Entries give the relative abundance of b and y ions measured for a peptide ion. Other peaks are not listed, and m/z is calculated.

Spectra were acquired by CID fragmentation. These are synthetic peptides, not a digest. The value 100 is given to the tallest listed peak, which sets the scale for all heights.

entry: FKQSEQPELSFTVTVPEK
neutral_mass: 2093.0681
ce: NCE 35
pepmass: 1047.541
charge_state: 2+
mz: [373.208, 404.229, 472.277, 491.261, 504.274, 544.275, 573.324, 620.304, 625.337, 672.393, 748.362, 761.383, 773.440, 802.414, 811.907, 845.415, 861.441, 909.960, 909.967, 920.509, 974.458, 974.489, 1007.541, 1087.542, 1120.625, 1174.574, 1249.667, 1321.642, 1346.720, 1422.690, 1474.779, 1521.758, 1603.821, 1622.806, 1690.853, 1721.875, 1818.912, 1818.927]
ab: [55, 5, 8, 2, 1, 1, 14, 15, 1, 6, 38, 3, 9, 6, 2, 3, 3, 8, 8, 10, 22, 22, 26, 9, 7, 6, 3, 6, 100, 3, 22, 13, 3, 7, 11, 47, 4, 4]
ion: ["y3", "b3", "y4", "b4", "y9(2+)", "b9(2+)", "y5", "b5", "y11(2+)", "y6", "b6", "b13(2+)", "y7", "y14(2+)", "b14(2+)", "b7", "b15(2+)", "y16(2+)", "b16(2+)", "y8", "b8", "b17(2+)", "y9", "b9", "y10", "b10", "y11", "b11", "y12", "b12", "y13", "b13", "y14", "b14", "y15", "b15", "y16", "b16"]

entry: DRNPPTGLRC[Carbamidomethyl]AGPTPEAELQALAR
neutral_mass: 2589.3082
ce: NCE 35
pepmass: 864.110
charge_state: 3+
mz: [246.156, 272.135, 336.214, 341.169, 359.240, 386.178, 426.222, 430.277, 436.253, 483.231, 504.273, 549.301, 558.336, 580.284, 584.288, 619.807, 648.317, 648.351, 671.420, 681.331, 696.844, 712.381, 738.353, 747.368, 792.396, 795.894, 800.462, 851.437, 870.446, 871.500, 895.934, 955.499, 960.455, 1000.542, 1006.023, 1007.538, 1016.997, 1054.549, 1081.026, 1097.595, 1103.076, 1116.545, 1160.097, 1167.569, 1173.087, 1198.643, 1208.605, 1238.606, 1295.627, 1295.695, 1352.717, 1392.680, 1423.754, 1493.728, 1583.785, 1590.781]
ab: [1, 5, 1, 1, 1, 9, 1, 2, 1, 1, 5, 6, 3, 1, 2, 2, 5, 5, 18, 2, 1, 1, 8, 12, 1, 4, 7, 3, 1, 15, 2, 5, 28, 4, 4, 2, 4, 16, 9, 29, 100, 12, 45, 1, 8, 2, 15, 1, 5, 5, 5, 1, 3, 1, 2, 1]
ion: ["y2", "b2", "y6(2+)", "b6(2+)", "y3", "b3", "b8(2+)", "y4", "y8(2+)", "b4", "b9(2+)", "y10(2+)", "y5", "b5", "b10(2+)", "b11(2+)", "b12(2+)", "y12(2+)", "y6", "b6", "b13(2+)", "y14(2+)", "b7", "b14(2+)", "y15(2+)", "b15(2+)", "y7", "b8", "y16(2+)", "y8", "b17(2+)", "y18(2+)", "b18(2+)", "y9", "y19(2+)", "b9", "b19(2+)", "y20(2+)", "b20(2+)", "y10", "y21(2+)", "b21(2+)", "y22(2+)", "b10", "b22(2+)", "y11", "b23(2+)", "b11", "b12", "y12", "y13", "b13", "y14", "b14", "y15", "b15"]

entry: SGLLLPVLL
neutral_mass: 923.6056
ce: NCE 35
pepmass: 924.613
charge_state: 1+
mz: [344.254, 371.229, 441.307, 484.313, 554.391, 581.366, 667.475, 680.434, 780.559, 793.518, 837.581]
ab: [1, 3, 65, 14, 10, 3, 3, 42, 1, 100, 1]
ion: ["y3", "b4", "y4", "b5", "y5", "b6", "y6", "b7", "y7", "b8", "y8"]

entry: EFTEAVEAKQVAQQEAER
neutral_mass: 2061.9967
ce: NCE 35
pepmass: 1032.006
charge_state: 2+
mz: [304.162, 375.199, 378.166, 503.248, 504.241, 507.209, 567.277, 578.246, 593.812, 629.331, 632.300, 677.314, 693.852, 716.359, 743.386, 760.358, 778.905, 780.389, 806.357, 831.396, 843.426, 877.394, 893.950, 930.464, 944.950, 1005.489, 1058.522, 1133.547, 1186.617, 1232.616, 1257.655, 1303.653, 1386.697, 1431.711, 1485.766, 1556.803, 1559.770, 1685.845, 1688.813, 1759.850, 1786.893, 1888.892]
ab: [2, 12, 2, 2, 11, 2, 1, 11, 3, 4, 22, 12, 3, 1, 27, 33, 25, 3, 14, 100, 15, 17, 10, 72, 1, 14, 94, 19, 74, 24, 79, 12, 68, 6, 23, 8, 5, 1, 6, 1, 1, 5]
ion: ["y2", "y3", "b3", "b9(2+)", "y4", "b4", "b10(2+)", "b5", "y10(2+)", "y11(2+)", "y5", "b6", "y12(2+)", "b13(2+)", "y13(2+)", "y6", "y14(2+)", "b14(2+)", "b7", "y7", "y15(2+)", "b8", "y16(2+)", "y8", "b17(2+)", "b9", "y9", "b10", "y10", "b11", "y11", "b12", "y12", "b13", "y13", "y14", "b14", "y15", "b15", "b16", "y16", "b17"]

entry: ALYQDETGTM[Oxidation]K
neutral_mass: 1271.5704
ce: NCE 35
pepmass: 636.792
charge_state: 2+
mz: [185.128, 277.136, 294.148, 348.192, 395.196, 452.217, 463.200, 476.250, 544.732, 553.265, 591.277, 601.274, 682.308, 720.320, 797.335, 821.368, 878.389, 925.393, 979.437, 1088.456, 1126.472, 1201.541]
ab: [1, 1, 4, 8, 4, 14, 2, 5, 100, 15, 7, 6, 10, 4, 34, 4, 3, 25, 1, 18, 3, 1]
ion: ["b2", "y5(2+)", "y2", "b3", "y3", "y4", "y8(2+)", "b4", "y9(2+)", "y5", "b5", "y10(2+)", "y6", "b6", "y7", "b7", "b8", "y8", "b9", "y9", "b10", "y10"]